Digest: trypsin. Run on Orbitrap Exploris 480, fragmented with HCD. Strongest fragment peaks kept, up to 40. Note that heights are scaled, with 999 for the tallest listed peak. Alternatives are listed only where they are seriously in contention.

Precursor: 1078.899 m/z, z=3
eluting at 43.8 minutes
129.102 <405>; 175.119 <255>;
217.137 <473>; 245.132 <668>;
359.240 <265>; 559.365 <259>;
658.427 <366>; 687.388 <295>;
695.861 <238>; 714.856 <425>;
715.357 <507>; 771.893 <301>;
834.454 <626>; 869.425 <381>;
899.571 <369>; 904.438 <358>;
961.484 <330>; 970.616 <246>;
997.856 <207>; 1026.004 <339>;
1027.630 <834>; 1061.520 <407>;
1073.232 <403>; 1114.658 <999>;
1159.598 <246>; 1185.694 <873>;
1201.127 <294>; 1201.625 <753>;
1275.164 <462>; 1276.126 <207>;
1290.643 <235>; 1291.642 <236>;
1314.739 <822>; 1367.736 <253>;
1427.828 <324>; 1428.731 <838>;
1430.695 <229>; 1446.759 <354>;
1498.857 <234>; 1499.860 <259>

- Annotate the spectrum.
  175.119 → y1 +R
359.240 → y3 +AL
559.365 → y5 +TV
658.427 → y6 +V
899.571 → y8 +QI
970.616 → y9 +A
1027.630 → y10 +G
1114.658 → y11 +S
1185.694 → y12 +A
1314.739 → y13 +E
1427.828 → y14 +L
1498.857 → y15 +A
1201.127 → y23++
245.132 → b2 +LM
687.388 → b7
834.454 → b8 +F
904.438 → b17++
217.137 → a2
1073.232 → p-NH3+++
1201.625 → y23++ M+1
1499.860 → y15 M+1

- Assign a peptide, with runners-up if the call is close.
  LMVGTGKFPSNESMKEALEASGAQIVTVALR
Match probability: 99%

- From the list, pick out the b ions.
  b2, b7, b8 and b17.